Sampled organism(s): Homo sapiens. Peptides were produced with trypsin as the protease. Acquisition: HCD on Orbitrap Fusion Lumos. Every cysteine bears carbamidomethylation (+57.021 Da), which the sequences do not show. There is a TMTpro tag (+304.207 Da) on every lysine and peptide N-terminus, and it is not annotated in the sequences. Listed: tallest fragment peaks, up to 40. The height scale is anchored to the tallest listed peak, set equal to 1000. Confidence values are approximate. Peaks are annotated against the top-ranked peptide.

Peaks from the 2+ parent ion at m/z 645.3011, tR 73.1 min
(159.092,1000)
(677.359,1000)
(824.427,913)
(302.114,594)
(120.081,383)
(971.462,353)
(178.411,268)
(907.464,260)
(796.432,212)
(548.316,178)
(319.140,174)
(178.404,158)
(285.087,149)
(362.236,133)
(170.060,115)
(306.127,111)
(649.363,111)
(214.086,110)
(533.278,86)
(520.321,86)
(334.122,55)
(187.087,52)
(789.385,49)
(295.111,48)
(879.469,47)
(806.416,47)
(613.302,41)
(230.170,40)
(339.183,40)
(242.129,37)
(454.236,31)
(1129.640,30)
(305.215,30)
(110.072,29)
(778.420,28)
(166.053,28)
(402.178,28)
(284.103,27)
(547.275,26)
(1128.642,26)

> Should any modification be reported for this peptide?
Yes. Modification entry: oxidation on M5.

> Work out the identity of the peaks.
imm(F): 120.08
imm(W): 159.09
FM[Oxidation] internal: 295.11
y2-NH3: 302.11
tag ion: 305.22
M[Oxidation]W-CO internal: 306.13
y2: 319.14
M[Oxidation]W internal: 334.12
b1: 362.24
y3-CH4SO: 402.18
a2: 520.32
b2: 548.32
p-CH4SO^2+: 613.30
a3: 649.36
b3: 677.36
a4: 796.43
b4-H2O: 806.42
b4: 824.43
b5-CH4SO: 907.46
b5: 971.46

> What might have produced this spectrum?
GWEFM[Oxidation]WN - confident

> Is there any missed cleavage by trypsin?
Zero.

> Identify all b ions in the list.
b1, b2, b3, b4 and b5.

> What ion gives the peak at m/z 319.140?
The peak at m/z 319.140 comes from y2, that is, the last 2 residues (WN), charge 1+.

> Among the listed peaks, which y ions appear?
y2.